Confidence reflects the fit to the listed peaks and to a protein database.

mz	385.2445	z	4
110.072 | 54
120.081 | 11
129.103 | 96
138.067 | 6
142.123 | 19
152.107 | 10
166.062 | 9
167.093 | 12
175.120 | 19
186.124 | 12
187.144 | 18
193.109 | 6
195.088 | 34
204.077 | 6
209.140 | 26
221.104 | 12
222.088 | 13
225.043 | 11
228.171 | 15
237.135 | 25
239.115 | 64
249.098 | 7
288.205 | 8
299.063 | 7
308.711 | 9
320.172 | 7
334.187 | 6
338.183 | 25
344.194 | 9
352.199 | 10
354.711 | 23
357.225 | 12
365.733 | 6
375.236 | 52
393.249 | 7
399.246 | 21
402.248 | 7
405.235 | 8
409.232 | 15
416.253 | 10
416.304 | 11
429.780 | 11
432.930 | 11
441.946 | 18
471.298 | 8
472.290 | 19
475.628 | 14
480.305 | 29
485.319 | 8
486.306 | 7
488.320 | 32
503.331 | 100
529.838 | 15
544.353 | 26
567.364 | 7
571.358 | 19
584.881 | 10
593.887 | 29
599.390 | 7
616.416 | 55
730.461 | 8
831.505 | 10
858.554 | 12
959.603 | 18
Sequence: LTHVKTGGKISLRK [0.99]
Mods: none
Calculated monoisotopic mass: 1536.9464 Da
Error: +1.6 ppm
Matched intensity: 50%
Source protein: BAG family molecular chaperone regulator 5 (BAG5, Q9UL15)
Ions assigned: 416.304 -> y3 | 503.331 -> y4 | 616.416 -> y5 | 308.711 -> y5^2+ | 858.554 -> y8 | 429.780 -> y8^2+ | 959.603 -> y9 | 480.305 -> y9^2+ | 544.353 -> y10^2+ | 593.887 -> y11^2+ | 441.946 -> y12^3+ | 475.628 -> y13^3+ | 352.199 -> b3 | 129.103 -> y1-H2O | 485.319 -> y4-H2O | 486.306 -> y4-NH3 | 599.390 -> y5-NH3 | 471.298 -> y9-H2O^2+ | 584.881 -> y11-H2O^2+ | 334.187 -> b3-H2O | 187.144 -> a2 | 320.172 -> internal-THV-H2O | 338.183 -> internal-THV | 344.194 -> internal-KTGG | 357.225 -> internal-SLR | 110.072 -> Imm-H

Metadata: The sample was prepared from Homo sapiens. Digestion was done with trypsin. Fragmentation: HCD.